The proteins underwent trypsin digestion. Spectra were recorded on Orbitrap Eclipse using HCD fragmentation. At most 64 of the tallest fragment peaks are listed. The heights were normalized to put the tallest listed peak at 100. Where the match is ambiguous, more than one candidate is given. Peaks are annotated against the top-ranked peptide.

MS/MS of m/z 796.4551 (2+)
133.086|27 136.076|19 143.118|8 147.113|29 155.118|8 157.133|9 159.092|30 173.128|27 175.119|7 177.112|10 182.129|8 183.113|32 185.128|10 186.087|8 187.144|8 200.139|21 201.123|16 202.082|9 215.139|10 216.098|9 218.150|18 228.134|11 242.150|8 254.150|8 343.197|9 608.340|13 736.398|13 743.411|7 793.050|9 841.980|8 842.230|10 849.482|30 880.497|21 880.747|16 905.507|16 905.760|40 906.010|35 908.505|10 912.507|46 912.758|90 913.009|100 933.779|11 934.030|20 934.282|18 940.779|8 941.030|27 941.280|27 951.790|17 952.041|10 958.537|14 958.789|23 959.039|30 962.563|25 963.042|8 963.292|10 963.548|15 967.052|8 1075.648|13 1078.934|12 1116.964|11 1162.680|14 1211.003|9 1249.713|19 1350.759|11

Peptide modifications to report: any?
No modifications to list.

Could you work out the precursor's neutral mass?
From (m/z − 1.00728) × 2 we get 1590.896 Da.

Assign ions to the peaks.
{"136.076": "imm. Y", "147.113": "y1", "242.150": "b3", "343.197": "b4", "608.340": "y5", "736.398": "y6", "849.482": "y7", "962.563": "y8", "1075.648": "y9", "1162.680": "y10", "1249.713": "y11", "1350.759": "y12"}

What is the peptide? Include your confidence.
AGITSSLLLQANYIK
Confidence: 99%